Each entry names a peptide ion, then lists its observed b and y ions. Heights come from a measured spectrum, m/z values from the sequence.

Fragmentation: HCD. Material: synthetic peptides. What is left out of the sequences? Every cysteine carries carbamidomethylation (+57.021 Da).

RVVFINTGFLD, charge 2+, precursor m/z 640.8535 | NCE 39
(134.0448 3) y1
(247.1288 49) y2
(256.1768 5) b2
(308.2025 3) b5^2+
(355.2452 14) b3
(365.2239 5) b6^2+
(415.7478 6) b7^2+
(502.3136 40) b4
(615.3977 49) b5
(729.4406 29) b6
(830.4883 8) b7
(887.5098 100) b8
(1034.5781 51) b9

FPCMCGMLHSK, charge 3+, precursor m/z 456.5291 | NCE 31
(147.1128 45) y1
(186.1055 8) y3^2+
(234.1448 57) y2
(242.6475 6) y4^2+
(245.1284 18) b2
(308.1678 5) y5^2+
(371.2037 83) y3
(405.1591 40) b3
(416.6938 15) y7^2+
(482.2141 8) y8^2+
(484.2878 63) y4
(536.1996 15) b4
(562.2294 35) y9^2+
(610.7558 100) y10^2+
(615.3283 28) y5
(672.3497 58) y6
(753.2517 25) b6
(832.3804 57) y7
(884.2922 6) b7
(963.4209 37) y8
(1123.4515 22) y9

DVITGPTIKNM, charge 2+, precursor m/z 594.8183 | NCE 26
(150.0583 12) y1
(215.1026 87) b2
(264.1013 20) y2
(328.1867 52) b3
(352.1940 5) y6^2+
(380.7047 5) y7^2+
(392.1962 37) y3
(429.2344 36) b4
(431.2286 13) y8^2+
(486.2558 7) b5
(487.7706 61) y9^2+
(505.2803 7) y4
(520.2928 3) b10^2+
(537.3048 1) y10^2+
(606.3279 2) y5
(684.3563 3) b7
(703.3807 46) y6
(760.4022 72) y7
(797.4404 7) b8
(861.4499 100) y8
(925.5353 3) b9
(974.5339 31) y9
(1039.5782 8) b10

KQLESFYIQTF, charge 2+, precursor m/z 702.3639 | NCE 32
(166.0863 88) y1
(257.1608 9) b2
(267.1339 100) y2
(367.1976 1) b6^2+
(370.2449 14) b3
(395.1925 11) y3
(448.7292 5) b7^2+
(499.2875 13) b4
(505.2713 1) b8^2+
(569.3006 3) b9^2+
(586.3195 11) b5
(619.8244 3) b10^2+
(733.3879 50) b6
(896.4512 85) b7
(1009.5353 38) b8
(1137.5939 14) b9

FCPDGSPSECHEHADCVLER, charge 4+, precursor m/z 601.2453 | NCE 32
(175.1190 19) y1
(304.1616 5) y2
(308.1064 54) b2
(417.2456 12) y3
(500.2375 11) y8^2+
(516.3140 5) y4
(580.2473 18) y14^3+
(633.2882 12) y10^2+
(676.3447 23) y5
(698.9583 58) y18^3+
(713.3035 14) y11^2+
(791.3716 17) y6
(821.3408 22) y13^2+
(862.4088 22) y7
(869.8672 100) y14^2+
(913.3832 5) y15^2+
(941.8940 52) y16^2+
(999.4075 63) y17^2+
(1128.5103 10) y9

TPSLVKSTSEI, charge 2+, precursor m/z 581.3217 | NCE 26
(132.1019 32) y1
(199.1077 50) b2
(261.1445 7) y2
(286.1397 11) b3
(348.1765 5) y3
(382.2134 3) y7^2+
(399.2238 18) b4
(449.2242 3) y4
(451.2531 2) b9^2+
(482.2715 3) y9^2+
(498.2922 25) b5
(515.7744 53) b10^2+
(530.7979 100) y10^2+
(536.2562 5) y5
(626.3872 5) b6
(664.3512 35) y6
(713.4192 5) b7
(763.4196 57) y7
(876.5037 19) y8
(901.4989 15) b9
(963.5357 67) y9
(1030.5415 38) b10
(1060.5885 5) y10

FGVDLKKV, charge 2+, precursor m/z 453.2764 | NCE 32
(118.0863 20) y1
(205.0972 84) b2
(244.1838 3) y4^2+
(246.1812 59) y2
(301.6972 9) y5^2+
(304.1656 9) b3
(351.2314 20) y6^2+
(374.2762 34) y3
(379.7422 31) y7^2+
(394.7369 3) b7^2+
(419.1925 23) b4
(487.3603 28) y4
(532.2766 7) b5
(602.3872 83) y5
(701.4556 30) y6
(758.4771 100) y7
(788.4665 5) b7

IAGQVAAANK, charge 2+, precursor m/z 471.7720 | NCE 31
(147.1128 5) y1
(185.1284 56) b2
(242.1499 11) b3
(261.1557 20) y2
(332.1928 24) y3
(370.2085 9) b4
(403.2299 26) y4
(474.2671 54) y5
(573.3355 47) y6
(701.3940 7) y7
(758.4155 100) y8
(829.4526 78) y9

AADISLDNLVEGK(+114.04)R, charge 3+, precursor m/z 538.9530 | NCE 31
(143.0815 28) b2
(175.1190 7) y1
(258.1085 42) b3
(351.6983 4) y5^2+
(371.1925 5) b4
(417.2568 3) y2
(458.2245 4) b5
(465.2618 1) y7^2+
(474.2783 39) y3
(522.7753 4) y8^2+
(571.3086 2) b6
(579.3173 7) y9^2+
(603.3209 100) y4
(622.8333 20) y10^2+
(679.3754 6) y11^2+
(686.3356 5) b7
(702.3893 75) y5
(736.8888 8) y12^2+
(772.4073 6) y13^2+
(800.3785 11) b8
(815.4734 13) y6
(913.4625 9) b9
(929.5163 14) y7
(1044.5432 22) y8
(1157.6273 4) y9
(1244.6593 6) y10

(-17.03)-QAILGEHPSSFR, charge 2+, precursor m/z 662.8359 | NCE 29
(175.1190 8) y1
(296.1605 11) b3
(322.1874 3) y2
(365.6852 25) y6^2+
(409.2445 14) b4
(430.2065 3) y7^2+
(458.7172 27) y8^2+
(466.2660 16) b5
(496.2514 6) y4
(515.2593 36) y9^2+
(571.8013 8) y10^2+
(593.3042 100) y5
(595.3086 4) b6
(730.3631 34) y6
(732.3675 26) b7
(829.4203 1) b8
(859.4057 7) y7
(916.4272 33) y8
(1029.5112 7) y9
(1150.5527 1) b11